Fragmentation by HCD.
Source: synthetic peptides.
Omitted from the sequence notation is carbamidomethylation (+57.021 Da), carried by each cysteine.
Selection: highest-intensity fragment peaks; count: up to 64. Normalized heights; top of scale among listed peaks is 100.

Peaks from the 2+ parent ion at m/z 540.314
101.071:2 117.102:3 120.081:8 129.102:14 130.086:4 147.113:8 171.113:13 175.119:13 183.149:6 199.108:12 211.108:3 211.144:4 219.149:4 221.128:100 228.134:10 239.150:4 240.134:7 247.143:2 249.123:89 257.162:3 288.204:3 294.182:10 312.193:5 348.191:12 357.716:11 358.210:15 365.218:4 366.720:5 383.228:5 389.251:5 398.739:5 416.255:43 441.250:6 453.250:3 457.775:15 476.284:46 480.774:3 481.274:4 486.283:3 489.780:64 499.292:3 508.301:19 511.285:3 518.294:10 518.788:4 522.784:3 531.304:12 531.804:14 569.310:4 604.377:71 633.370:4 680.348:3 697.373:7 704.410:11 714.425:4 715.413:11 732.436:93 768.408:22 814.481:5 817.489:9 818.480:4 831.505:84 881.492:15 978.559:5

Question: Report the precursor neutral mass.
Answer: Computed: 1078.613 Da. Method: (m/z − 1.00728) × 2.

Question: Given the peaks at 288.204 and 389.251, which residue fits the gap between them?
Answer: A residue mass of 101.048, that of threonine (T), matches the observed gap of 101.047.

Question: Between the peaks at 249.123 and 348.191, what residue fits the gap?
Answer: Gap 99.068: valine (V), residue mass 99.068.

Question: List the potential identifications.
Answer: TFVQKSTLR
ID confidence: 0.99

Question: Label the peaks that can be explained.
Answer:
* 175.119 = y1
* 288.204 = y2
* 389.251 = y3
* 476.284 = y4
* 604.377 = y5
* 732.436 = y6
* 366.720 = y6++
* 831.505 = y7
* 416.255 = y7++
* 249.123 = b2
* 348.191 = b3
* 294.182 = y5-NH3++
* 714.425 = y6-H2O
* 715.413 = y6-NH3
* 357.716 = y6-H2O++
* 358.210 = y6-NH3++
* 814.481 = y7-NH3
* 481.274 = y8-NH3++
* 221.128 = a2
* 531.304 = precursor-H2O++
* 531.804 = precursor-NH3++
* 219.149 = int. FV-CO
* 228.134 = int. VQ
* 247.143 = int. FV
* 257.162 = int. QK
* 101.071 = imm Q
* 120.081 = imm F

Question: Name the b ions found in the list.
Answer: b2 and b3.

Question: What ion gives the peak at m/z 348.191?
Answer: m/z: 348.191 | Ion: b3 | Description: the first 3 residues (TFV), charge 1+

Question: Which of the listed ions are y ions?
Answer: y1, y2, y3, y4, y5, y6 and y7.